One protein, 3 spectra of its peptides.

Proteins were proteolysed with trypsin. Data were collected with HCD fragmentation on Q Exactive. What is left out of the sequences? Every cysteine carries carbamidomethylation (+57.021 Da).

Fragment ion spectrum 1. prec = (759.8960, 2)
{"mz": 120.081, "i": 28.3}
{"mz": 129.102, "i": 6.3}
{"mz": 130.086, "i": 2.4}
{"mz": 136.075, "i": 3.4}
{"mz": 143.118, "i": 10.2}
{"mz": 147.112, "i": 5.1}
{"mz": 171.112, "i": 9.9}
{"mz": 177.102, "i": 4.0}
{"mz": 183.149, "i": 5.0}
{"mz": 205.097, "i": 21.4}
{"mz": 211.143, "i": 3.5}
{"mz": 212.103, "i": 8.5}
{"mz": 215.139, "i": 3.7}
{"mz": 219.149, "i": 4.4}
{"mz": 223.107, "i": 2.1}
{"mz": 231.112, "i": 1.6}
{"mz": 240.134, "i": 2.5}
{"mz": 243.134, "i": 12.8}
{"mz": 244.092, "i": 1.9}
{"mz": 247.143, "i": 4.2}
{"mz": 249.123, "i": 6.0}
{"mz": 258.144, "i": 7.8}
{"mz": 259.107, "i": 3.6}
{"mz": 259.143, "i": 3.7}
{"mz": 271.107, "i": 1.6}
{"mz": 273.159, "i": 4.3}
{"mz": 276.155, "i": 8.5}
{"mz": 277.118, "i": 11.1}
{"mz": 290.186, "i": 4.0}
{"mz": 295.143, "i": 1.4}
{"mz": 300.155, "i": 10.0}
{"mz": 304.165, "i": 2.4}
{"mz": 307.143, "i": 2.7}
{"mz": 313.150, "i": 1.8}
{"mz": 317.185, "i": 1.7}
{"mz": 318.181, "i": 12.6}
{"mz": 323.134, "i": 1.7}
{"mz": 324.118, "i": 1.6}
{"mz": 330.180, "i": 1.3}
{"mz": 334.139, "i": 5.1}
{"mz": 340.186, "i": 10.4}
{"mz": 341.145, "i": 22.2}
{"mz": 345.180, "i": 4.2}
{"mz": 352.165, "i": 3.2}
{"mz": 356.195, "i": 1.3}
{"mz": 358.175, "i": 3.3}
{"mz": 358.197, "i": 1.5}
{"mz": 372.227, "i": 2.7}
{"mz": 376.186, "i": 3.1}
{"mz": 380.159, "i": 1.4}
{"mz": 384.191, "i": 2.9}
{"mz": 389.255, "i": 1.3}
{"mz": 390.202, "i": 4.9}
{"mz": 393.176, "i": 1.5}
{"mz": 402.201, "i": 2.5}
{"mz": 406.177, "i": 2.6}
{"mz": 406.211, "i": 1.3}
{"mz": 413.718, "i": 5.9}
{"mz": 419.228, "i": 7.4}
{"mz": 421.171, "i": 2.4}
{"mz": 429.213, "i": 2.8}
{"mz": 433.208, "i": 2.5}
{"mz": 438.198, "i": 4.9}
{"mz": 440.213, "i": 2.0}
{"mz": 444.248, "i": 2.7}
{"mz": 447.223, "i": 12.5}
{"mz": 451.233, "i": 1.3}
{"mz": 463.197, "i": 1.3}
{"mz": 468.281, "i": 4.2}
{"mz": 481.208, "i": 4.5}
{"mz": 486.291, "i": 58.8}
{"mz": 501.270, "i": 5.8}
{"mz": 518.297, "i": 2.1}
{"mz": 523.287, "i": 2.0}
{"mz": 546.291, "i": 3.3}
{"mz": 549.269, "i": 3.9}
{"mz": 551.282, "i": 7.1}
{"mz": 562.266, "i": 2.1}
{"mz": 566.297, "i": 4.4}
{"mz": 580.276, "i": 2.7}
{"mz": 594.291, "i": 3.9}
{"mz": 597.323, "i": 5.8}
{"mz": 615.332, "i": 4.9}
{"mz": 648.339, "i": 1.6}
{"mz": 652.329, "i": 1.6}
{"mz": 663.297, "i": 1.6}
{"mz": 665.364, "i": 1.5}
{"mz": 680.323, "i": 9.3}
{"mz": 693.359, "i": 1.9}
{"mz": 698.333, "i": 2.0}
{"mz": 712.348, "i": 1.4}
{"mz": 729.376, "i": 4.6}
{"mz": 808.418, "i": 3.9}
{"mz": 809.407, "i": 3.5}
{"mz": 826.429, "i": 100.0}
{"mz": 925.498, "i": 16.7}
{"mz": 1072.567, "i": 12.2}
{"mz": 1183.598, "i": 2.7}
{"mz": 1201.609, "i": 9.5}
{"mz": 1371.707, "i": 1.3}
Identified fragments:
imm(F): 120.081
y1-H2O+: 129.102
y1-NH3+: 130.086
int GI-CO: 143.118
y1+: 147.112
int GI: 171.112
a2+: 177.102
int PI-CO: 183.149
b2+: 205.097
int PI: 211.143
int PN: 212.103
int IE-CO: 215.139
int FV-CO: 219.149
int IE: 243.134
int NE: 244.092
int FV: 247.143
int EF-CO: 249.123
y2-H2O+: 258.144
int EF-H2O: 259.107
y2+: 276.155
int EF: 277.118
a3+: 290.186
int GIE: 300.155
b3+: 318.181
int PNE-H2O: 323.134
int EPI: 340.186
int PNE: 341.145
int EFV-H2O: 358.175
int EFV: 376.186
int IEF: 390.202
y7++: 413.718
a4+: 419.228
b4-H2O+: 429.213
int PNEP: 438.198
int VPNE: 440.213
b4+: 447.223
y4-H2O+: 468.281
y4+: 486.291
int PNEPI: 551.282
a5+: 566.297
b5+: 594.291
y5-H2O+: 597.323
y5+: 615.332
a6+: 665.364
int PNEPIE: 680.323
b6+: 693.359
y6-NH3+: 712.348
y6+: 729.376
y7-H2O+: 808.418
y7-NH3+: 809.407
y7+: 826.429
y8+: 925.498
y9+: 1072.567
y10-H2O+: 1183.598
y10+: 1201.609
y12+: 1371.707
Matches:
* FGIEFVPNEPIEK	99%

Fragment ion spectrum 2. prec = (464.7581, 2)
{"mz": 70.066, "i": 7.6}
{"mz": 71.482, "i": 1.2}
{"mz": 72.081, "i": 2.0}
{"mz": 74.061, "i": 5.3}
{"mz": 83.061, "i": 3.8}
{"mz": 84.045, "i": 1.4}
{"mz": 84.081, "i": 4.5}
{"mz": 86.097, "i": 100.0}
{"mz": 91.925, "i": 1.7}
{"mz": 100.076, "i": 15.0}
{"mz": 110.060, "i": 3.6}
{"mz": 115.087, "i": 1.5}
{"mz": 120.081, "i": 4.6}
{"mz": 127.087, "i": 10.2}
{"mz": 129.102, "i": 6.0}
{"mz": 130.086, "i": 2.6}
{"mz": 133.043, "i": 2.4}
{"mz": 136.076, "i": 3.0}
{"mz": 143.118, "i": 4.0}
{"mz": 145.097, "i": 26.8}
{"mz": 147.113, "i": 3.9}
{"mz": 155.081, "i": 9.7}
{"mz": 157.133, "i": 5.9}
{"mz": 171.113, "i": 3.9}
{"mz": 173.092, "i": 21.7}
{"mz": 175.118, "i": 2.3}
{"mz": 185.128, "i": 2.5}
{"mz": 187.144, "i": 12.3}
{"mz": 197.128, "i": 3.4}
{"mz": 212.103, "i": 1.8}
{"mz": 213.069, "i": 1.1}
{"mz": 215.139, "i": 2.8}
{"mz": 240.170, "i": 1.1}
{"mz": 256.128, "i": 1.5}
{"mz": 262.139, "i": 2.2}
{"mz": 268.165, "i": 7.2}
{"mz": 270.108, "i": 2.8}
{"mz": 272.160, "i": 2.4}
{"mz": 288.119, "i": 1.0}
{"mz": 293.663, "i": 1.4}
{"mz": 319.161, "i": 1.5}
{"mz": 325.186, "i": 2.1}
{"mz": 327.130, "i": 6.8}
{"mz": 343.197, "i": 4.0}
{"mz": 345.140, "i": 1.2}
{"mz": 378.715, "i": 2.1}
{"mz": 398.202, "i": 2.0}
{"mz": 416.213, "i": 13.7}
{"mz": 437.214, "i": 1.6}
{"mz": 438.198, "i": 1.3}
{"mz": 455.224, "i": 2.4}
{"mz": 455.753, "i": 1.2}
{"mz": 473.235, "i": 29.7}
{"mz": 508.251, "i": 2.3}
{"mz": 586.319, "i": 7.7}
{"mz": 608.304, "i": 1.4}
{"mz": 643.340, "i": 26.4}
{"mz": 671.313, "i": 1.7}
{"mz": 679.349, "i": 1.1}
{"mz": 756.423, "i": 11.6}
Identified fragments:
imm(P): 70.066
imm(T): 74.061
imm(K-NH3): 84.081
imm(L/I): 86.097
y1-H2O+: 129.102
y1-NH3+: 130.086
int LG-CO: 143.118
a2+: 145.097
y1+: 147.113
b2-H2O+: 155.081
int LG: 171.113
b2+: 173.092
int TL-CO: 187.144
int TL-H2O: 197.128
int GPG: 212.103
int TL: 215.139
y2+: 262.139
b3-H2O+: 268.165
int PGD: 270.108
int TLG: 272.160
y6++: 293.663
y3+: 319.161
b4-H2O+: 325.186
int GPGD: 327.130
b4+: 343.197
y8++: 378.715
y4-H2O+: 398.202
y4+: 416.213
y5-H2O+: 455.224
parent-H2O++: 455.753
y5+: 473.235
y6+: 586.319
y7+: 643.340
y8+: 756.423
Matches:
* ATLGIGPGDK	99%

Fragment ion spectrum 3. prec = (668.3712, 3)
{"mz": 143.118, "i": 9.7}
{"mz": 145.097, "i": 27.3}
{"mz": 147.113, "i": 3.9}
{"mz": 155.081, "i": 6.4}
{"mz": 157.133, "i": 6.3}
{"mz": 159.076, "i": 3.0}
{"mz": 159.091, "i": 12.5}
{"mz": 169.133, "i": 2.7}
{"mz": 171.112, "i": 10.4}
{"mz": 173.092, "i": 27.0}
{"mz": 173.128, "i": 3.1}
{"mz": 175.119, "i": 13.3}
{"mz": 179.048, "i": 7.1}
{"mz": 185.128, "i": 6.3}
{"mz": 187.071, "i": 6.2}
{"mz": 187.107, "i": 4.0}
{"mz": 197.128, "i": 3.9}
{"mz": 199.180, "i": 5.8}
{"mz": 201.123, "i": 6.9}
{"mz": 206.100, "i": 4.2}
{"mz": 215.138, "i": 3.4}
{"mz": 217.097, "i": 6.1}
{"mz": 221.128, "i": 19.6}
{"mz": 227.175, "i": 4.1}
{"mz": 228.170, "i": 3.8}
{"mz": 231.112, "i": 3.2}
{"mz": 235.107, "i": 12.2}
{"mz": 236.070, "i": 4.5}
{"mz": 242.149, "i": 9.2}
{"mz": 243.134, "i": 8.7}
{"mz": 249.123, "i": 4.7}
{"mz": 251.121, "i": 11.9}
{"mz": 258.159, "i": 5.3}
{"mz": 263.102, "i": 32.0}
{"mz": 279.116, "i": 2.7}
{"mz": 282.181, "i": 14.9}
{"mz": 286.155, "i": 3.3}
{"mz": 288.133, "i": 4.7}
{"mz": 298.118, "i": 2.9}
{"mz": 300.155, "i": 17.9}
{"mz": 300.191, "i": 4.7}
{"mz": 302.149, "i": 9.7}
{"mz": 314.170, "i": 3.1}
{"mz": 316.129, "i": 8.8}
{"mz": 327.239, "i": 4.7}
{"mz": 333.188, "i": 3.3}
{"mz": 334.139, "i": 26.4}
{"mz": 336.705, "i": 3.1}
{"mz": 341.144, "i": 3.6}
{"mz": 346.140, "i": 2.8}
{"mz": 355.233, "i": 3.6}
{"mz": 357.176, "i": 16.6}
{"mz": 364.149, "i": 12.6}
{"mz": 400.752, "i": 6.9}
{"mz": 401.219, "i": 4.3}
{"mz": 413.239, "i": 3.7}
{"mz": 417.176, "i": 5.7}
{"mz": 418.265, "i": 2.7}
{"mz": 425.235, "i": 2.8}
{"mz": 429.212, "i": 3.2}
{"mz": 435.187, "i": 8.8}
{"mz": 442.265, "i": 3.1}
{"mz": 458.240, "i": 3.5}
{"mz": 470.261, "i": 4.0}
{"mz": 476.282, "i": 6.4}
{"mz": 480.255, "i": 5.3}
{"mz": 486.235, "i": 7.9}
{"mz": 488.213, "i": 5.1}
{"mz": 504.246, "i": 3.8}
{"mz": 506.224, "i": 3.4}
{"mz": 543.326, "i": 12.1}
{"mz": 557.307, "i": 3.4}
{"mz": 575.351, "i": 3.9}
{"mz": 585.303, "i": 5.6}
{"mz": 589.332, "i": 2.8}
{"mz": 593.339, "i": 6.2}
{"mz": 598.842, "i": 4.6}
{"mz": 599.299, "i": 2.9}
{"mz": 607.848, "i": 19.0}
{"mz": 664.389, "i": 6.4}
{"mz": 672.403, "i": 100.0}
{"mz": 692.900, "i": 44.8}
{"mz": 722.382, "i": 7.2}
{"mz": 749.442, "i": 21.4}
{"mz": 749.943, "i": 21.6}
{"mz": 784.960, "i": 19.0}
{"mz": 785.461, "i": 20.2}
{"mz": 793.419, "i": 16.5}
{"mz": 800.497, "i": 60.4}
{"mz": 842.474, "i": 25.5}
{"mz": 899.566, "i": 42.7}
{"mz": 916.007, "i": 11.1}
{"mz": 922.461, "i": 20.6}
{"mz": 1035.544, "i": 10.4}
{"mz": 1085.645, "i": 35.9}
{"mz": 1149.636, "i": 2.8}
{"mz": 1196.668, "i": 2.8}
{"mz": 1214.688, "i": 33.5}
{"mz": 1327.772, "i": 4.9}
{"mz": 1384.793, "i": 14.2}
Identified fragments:
int LG-CO: 143.118
a2+: 145.097
b2-H2O+: 155.081
int AL-CO: 157.133
int DA-CO: 159.076
imm(W): 159.091
int PV-CO: 169.133
int LG: 171.112
b2+: 173.092
y1+: 175.119
int AL: 185.128
int DA: 187.071
int VS: 187.107
int PV: 197.128
int TI: 215.138
int TF-CO: 221.128
int VK: 228.170
int TF-H2O: 231.112
int FD-CO: 235.107
int ALG: 242.149
int IE: 243.134
int TF: 249.123
int WV-CO: 258.159
int FD: 263.102
int WV: 286.155
int EW-CO: 288.133
int EW-H2O: 298.118
int DAL: 300.155
b3-H2O+: 302.149
int EW: 316.129
int FDA: 334.139
y6++: 336.705
int TFD-H2O: 346.140
int ALGI: 355.233
int DALG: 357.176
int TFD: 364.149
y7++: 400.752
int LGIE: 413.239
b4-H2O+: 417.176
int IEW: 429.212
b4+: 435.187
y4+: 476.282
int GIEW: 486.235
b5-H2O+: 488.213
b5+: 506.224
y9++: 543.326
y5+: 575.351
y10-H2O++: 598.842
y10++: 607.848
y11++: 664.389
y6+: 672.403
y12++: 692.900
y13++: 749.442
y13++ M+1: 749.943
y14++: 784.960
y14++ M+1: 785.461
y7+: 800.497
y15++: 842.474
y8+: 899.566
y16++: 916.007
y9+: 1085.645
y10-H2O+: 1196.668
y10+: 1214.688
y11+: 1327.772
y12+: 1384.793
Matches:
* ATFDALGIEWVKPVSTIR	99%

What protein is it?
5,10-methylenetetrahydromethanopterin reductase (mer, O27784, Methanothermobacter thermautotrophicus).

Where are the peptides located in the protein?
FGIEFVPNEPIEK (3-15), ATLGIGPGDK (88-97), ATFDALGIEWVKPVSTIR (98-115).

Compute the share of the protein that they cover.
Out of 321 residues, 41; that is 13%.